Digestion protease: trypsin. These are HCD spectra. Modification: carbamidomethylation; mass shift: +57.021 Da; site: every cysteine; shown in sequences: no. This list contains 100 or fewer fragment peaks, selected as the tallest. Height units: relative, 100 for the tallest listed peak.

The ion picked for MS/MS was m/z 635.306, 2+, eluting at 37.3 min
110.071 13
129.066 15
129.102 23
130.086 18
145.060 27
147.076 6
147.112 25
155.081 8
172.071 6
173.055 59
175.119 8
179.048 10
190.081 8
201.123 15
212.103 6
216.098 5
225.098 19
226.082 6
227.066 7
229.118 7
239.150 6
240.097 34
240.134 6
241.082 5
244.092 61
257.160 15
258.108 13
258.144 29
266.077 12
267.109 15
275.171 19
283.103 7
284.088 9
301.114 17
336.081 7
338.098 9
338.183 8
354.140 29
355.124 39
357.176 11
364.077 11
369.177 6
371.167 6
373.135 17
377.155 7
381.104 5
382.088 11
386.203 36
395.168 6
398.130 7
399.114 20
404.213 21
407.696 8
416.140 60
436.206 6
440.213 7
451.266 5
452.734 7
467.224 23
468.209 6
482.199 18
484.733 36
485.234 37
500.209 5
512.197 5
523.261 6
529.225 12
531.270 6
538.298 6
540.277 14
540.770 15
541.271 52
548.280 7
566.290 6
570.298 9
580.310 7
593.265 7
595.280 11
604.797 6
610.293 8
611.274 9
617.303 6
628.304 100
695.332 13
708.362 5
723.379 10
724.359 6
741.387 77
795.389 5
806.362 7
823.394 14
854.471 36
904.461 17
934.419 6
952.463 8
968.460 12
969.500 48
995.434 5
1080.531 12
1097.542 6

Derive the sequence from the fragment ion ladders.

The precursor ion at m/z 635.306 carries charge 2+, so its neutral mass is 1268.597 Da.

y ions, from the C-terminus, starting at water plus a proton (19.018):
y1 147.112: +128.094 = K
y2 275.171: +128.059 = Q
y3 404.213: +129.042 = E
y4 541.271: +137.058 = H
y5 628.304: +87.033 = S
y6 741.387: +113.083 = L/I
y7 854.471: +113.084 = L/I
y8 969.500: +115.029 = D
Taking the last y ion from MH+ leaves 300.10 = a gap (could be H + Y, or N + W, in either order)

b ladder as read from the N-terminus, with a proton (1.007) as the base:
b? 173.055: +172.048 = a gap (could be D + G, in either order)
b? 301.114: +128.059 = Q
b? 416.140: +115.026 = D
b? 529.225: +113.085 = L/I
b? 995.434: +466.209 = residues not identified by this step
From the end of the b ladder to the whole peptide (MH+, less water): 256.16 = a gap (could be K + Q, in either order)

Reading, N- to C-terminus: [172.048 Da]QDLLSHEQK (unresolved stretches are given as masses). Leu and Ile weigh the same, so both are written L.

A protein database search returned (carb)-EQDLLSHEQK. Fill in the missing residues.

172.048 Da is (carb)-E, whose residues add up to 172.048.
Peptide mass: 1268.600 Da (calculated).

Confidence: 0.99
Annotated peaks:
110.071 → H immonium
129.102 → y1-H2O
130.086 → y1-NH3
145.060 → a1
147.112 → y1
173.055 → b1
201.123 → internal LS
216.098 → internal QD-CO
225.098 → internal SH
229.118 → internal DL
240.097 → internal EQ-H2O
244.092 → internal QD
257.160 → y2-H2O
258.108 → internal EQ
258.144 → y2-NH3
267.109 → internal HE
275.171 → y2
283.103 → b2-H2O
284.088 → b2-NH3
301.114 → b2
338.183 → internal LSH
354.140 → internal SHE
357.176 → internal QDL
377.155 → internal HEQ-H2O
386.203 → y3-H2O
395.168 → internal HEQ
398.130 → b3-H2O
399.114 → b3-NH3
404.213 → y3
416.140 → b3
451.266 → internal LLSH
467.224 → internal LSHE
482.199 → internal SHEQ
512.197 → b4-NH3
523.261 → y4-H2O
529.225 → b4
540.277 → y9-H2O²⁺
540.770 → y9-NH3²⁺
541.271 → y4
610.293 → y5-H2O
611.274 → y5-NH3
628.304 → y5
723.379 → y6-H2O
724.359 → y6-NH3
741.387 → y6
854.471 → y7
952.463 → y8-NH3
969.500 → y8
995.434 → b8
1080.531 → y9-NH3